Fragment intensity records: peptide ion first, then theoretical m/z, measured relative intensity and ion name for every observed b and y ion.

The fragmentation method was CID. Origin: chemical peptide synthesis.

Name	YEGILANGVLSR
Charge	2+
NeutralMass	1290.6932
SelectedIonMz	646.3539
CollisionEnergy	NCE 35
262.151 / 7 [y2]
293.113 / 20 [b2]
350.135 / 20 [b3]
375.235 / 15 [y3]
415.248 / 1 [y8²⁺]
463.219 / 23 [b4]
474.303 / 4 [y4]
500.301 / 3 [y10²⁺]
531.325 / 20 [y5]
564.822 / 2 [y11²⁺]
576.303 / 15 [b5]
716.405 / 66 [y7]
761.383 / 2 [b7]
818.404 / 1 [b8]
829.489 / 100 [y8]
917.473 / 7 [b9]
942.573 / 5 [y9]
999.595 / 44 [y10]
1030.557 / 6 [b10]
1117.589 / 2 [b11]
$$$$

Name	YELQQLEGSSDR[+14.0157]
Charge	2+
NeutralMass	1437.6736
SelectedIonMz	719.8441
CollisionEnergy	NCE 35
293.113 / 33 [b2]
304.162 / 4 [y2]
391.194 / 17 [y3]
406.197 / 18 [b3]
453.220 / 2 [y8²⁺]
478.226 / 18 [y4]
517.249 / 15 [y9²⁺]
534.256 / 21 [b4]
535.247 / 100 [y5]
573.791 / 57 [y10²⁺]
638.312 / 5 [y11²⁺]
662.314 / 28 [b5]
664.290 / 89 [y6]
775.398 / 34 [b6]
777.374 / 69 [y7]
904.441 / 37 [b7]
905.432 / 77 [y8]
961.463 / 8 [b8]
1033.491 / 33 [y9]
1048.495 / 10 [b9]
1135.527 / 3 [b10]
1146.575 / 31 [y10]
1250.554 / 7 [b11]
$$$$

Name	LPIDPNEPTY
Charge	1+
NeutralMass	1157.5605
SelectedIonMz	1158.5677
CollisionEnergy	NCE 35
380.182 / 13 [y3]
439.255 / 13 [b4]
509.224 / 4 [y4]
536.308 / 1 [b5]
623.267 / 1 [y5]
650.351 / 9 [b6]
720.320 / 78 [y6]
779.393 / 100 [b7]
835.347 / 30 [y7]
876.446 / 4 [b8]
948.431 / 2 [y8]
977.494 / 16 [b9]
1045.484 / 12 [y9]
$$$$

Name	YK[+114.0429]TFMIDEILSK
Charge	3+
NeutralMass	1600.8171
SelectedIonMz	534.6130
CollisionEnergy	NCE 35
174.118 / 1 [y3²⁺]
234.145 / 13 [y2]
295.181 / 2 [y5²⁺]
327.666 / 1 [b4²⁺]
347.229 / 15 [y3]
352.695 / 10 [y6²⁺]
393.186 / 22 [b5²⁺]
406.208 / 8 [b2]
409.237 / 44 [y7²⁺]
449.728 / 58 [b6²⁺]
460.313 / 18 [y4]
474.757 / 11 [y8²⁺]
507.256 / 30 [b3]
548.291 / 1 [y9²⁺]
571.763 / 9 [b8²⁺]
589.356 / 24 [y5]
598.815 / 4 [y10²⁺]
628.305 / 22 [b9²⁺]
654.325 / 12 [b4]
684.847 / 29 [b10²⁺]
704.383 / 100 [y6]
719.884 / 4 [y11²⁺]
728.363 / 9 [b11²⁺]
785.365 / 58 [b5]
817.467 / 25 [y7]
898.449 / 8 [b6]
948.507 / 2 [y8]
1142.519 / 2 [b8]
1255.603 / 1 [b9]
$$$$

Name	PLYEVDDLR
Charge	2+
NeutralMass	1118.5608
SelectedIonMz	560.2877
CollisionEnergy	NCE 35
175.119 / 3 [y1]
211.144 / 18 [b2]
288.203 / 69 [y2]
374.207 / 10 [b3]
403.230 / 8 [y3]
455.219 / 5 [y7²⁺]
503.250 / 16 [b4]
511.761 / 2 [y8²⁺]
518.257 / 17 [y4]
602.318 / 11 [b5]
617.325 / 21 [y5]
717.345 / 24 [b6]
746.368 / 29 [y6]
832.372 / 68 [b7]
909.431 / 100 [y7]
945.456 / 1 [b8]
1022.515 / 9 [y8]
$$$$

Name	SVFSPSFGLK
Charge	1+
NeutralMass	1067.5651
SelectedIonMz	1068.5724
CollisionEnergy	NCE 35
317.218 / 3 [y3]
421.208 / 2 [b4]
464.287 / 19 [y4]
518.261 / 2 [b5]
551.319 / 6 [y5]
605.293 / 4 [b6]
648.372 / 100 [y6]
735.404 / 44 [y7]
752.361 / 4 [b7]
809.383 / 4 [b8]
882.472 / 41 [y8]
922.467 / 10 [b9]
981.540 / 2 [y9]
$$$$

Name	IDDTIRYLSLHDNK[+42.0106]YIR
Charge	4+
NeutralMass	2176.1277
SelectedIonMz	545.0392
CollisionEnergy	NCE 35
229.118 / 3 [b2]
481.581 / 1 [b12³⁺]
494.254 / 1 [y7²⁺]
578.321 / 3 [y13³⁺]
594.312 / 5 [y9²⁺]
612.004 / 7 [y14³⁺]
650.854 / 70 [y10²⁺]
688.688 / 100 [y16³⁺]
732.386 / 2 [y11²⁺]
$$$$

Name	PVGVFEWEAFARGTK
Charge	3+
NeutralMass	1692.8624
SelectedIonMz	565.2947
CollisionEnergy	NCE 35
197.128 / 3 [b2]
254.150 / 1 [b3]
353.218 / 2 [b4]
375.716 / 3 [y7²⁺]
440.238 / 1 [y8²⁺]
461.283 / 2 [y4]
500.287 / 1 [b5]
532.320 / 3 [y5]
533.277 / 8 [y9²⁺]
597.799 / 3 [y10²⁺]
629.329 / 3 [b6]
671.333 / 13 [y11²⁺]
679.389 / 3 [y6]
695.351 / 1 [b12²⁺]
720.867 / 3 [y12²⁺]
749.378 / 91 [y13²⁺]
750.426 / 100 [y7]
774.386 / 2 [b14²⁺]
798.912 / 34 [y14²⁺]
815.409 / 1 [b7]
879.468 / 2 [y8]
944.451 / 1 [b8]
$$$$

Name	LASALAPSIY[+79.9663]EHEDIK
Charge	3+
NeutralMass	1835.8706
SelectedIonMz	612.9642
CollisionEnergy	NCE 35
185.128 / 3 [b2]
260.197 / 9 [y2]
272.160 / 2 [b3]
343.198 / 2 [b4]
456.282 / 5 [b5]
507.202 / 1 [y7²⁺]
527.319 / 5 [b6]
563.744 / 2 [y8²⁺]
607.260 / 6 [y9²⁺]
655.787 / 24 [y10²⁺]
691.305 / 41 [y11²⁺]
747.847 / 30 [y12²⁺]
783.366 / 10 [y13²⁺]
789.348 / 12 [b14²⁺]
826.882 / 100 [y14²⁺]
845.890 / 1 [b15²⁺]
862.401 / 9 [y15²⁺]
1013.398 / 1 [y7]
1310.566 / 1 [y10]
$$$$

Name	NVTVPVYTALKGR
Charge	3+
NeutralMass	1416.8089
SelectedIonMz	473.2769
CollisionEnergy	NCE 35
214.119 / 8 [b2]
502.798 / 10 [y9²⁺]
552.332 / 6 [y10²⁺]
602.856 / 100 [y11²⁺]
$$$$